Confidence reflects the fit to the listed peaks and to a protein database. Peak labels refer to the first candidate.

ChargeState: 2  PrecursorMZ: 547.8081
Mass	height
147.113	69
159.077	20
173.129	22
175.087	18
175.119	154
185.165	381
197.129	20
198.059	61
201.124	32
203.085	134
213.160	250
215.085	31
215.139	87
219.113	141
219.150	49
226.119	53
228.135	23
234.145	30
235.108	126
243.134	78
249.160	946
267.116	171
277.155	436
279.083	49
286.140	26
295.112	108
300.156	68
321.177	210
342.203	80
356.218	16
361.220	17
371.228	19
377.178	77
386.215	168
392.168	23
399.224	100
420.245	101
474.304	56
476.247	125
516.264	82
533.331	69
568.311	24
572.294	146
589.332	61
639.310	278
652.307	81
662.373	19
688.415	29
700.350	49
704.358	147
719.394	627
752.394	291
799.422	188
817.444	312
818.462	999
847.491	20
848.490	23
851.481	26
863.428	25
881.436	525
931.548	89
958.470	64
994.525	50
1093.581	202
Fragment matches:
* 147.113 = y1
* 234.145 = y2
* 321.177 = y3
* 420.245 = y4
* 533.331 = y5
* 662.373 = y6
* 719.394 = y7
* 818.462 = y8
* 931.548 = y9
* 277.155 = b2
* 249.160 = a2
* 286.140 = internal VGE
* 300.156 = internal GEL
* 342.203 = internal ELV
* 399.224 = internal LVGE
Putative peptide: YLVGELVSSK
Estimated probability: 99%
Lower-ranked matches: n/a
Elemental formula: C50H83N11O16 | Explained intensity: 43% | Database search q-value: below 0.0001 | Source protein: Chromosome-associated kinesin KIF4 (Kif4, P33174) | Location: 870-879

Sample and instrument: Sampled organism(s): Mus musculus. Sample details: material: RNA pull-down eluate from differentiated neuronal cell lysate; extract: desthiobiotinylated RNA affinity purification. The digest was prepared with trypsin. What were the spectra measured on? Q Exactive HF. Note that fragments of known charge are reported as if singly charged.